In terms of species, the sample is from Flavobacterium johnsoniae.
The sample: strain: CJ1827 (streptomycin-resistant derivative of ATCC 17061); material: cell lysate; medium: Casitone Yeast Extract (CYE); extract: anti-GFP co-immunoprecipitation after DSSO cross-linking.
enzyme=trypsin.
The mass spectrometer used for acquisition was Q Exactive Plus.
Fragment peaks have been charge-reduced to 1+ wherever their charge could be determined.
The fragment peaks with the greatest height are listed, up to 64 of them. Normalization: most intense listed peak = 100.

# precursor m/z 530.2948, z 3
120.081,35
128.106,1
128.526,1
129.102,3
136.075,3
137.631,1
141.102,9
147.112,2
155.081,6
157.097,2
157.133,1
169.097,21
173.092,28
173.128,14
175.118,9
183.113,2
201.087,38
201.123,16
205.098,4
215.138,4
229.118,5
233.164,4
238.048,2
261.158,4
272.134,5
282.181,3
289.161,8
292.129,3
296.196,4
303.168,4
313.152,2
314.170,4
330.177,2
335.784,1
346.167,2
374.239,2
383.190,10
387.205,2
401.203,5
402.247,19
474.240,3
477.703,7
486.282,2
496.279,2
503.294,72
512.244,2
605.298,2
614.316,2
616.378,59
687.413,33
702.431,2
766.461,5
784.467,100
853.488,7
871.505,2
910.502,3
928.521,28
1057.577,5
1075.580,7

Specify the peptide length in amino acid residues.
A total of 15 residues.

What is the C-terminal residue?
Residue: arginine (R).

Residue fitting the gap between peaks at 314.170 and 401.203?
Difference 87.033, in line with serine (S) (residue mass 87.032).

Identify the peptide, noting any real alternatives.
AEISLFGSPAITLNR 99%

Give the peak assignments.
175.118 (y1), 289.161 (y2), 402.247 (y3), 503.294 (y4), 616.378 (y5), 687.413 (y6), 784.467 (y7), 871.505 (y8), 928.521 (y9), 1075.580 (y10), 201.087 (b2), 314.170 (b3), 401.203 (b4), 272.134 (y2-NH3), 766.461 (y7-H2O), 853.488 (y8-H2O), 910.502 (y9-H2O), 1057.577 (y10-H2O), 383.190 (b4-H2O), 496.279 (b5-H2O), 173.092 (a2), 141.102 (PA-CO internal), 169.097 (PA internal), 173.128 (IS-CO internal), 183.113 (IS-H2O internal), 201.123 (IS internal), 205.098 (FG internal), 215.138 (IT internal), 233.164 (LF-CO internal), 261.158 (LF internal), 282.181 (PAI internal), 292.129 (FGS internal), 313.152 (GSPA internal), 120.081 (imm(F))

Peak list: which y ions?
y1, y2, y3, y4, y5, y6, y7, y8, y9 and y10.

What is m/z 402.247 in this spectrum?
For m/z 402.247, the assignment is y3: the last 3 residues (LNR), charge 1+.

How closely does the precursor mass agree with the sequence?
The m/z calculates to 530.2946, so the error is +0.3 ppm.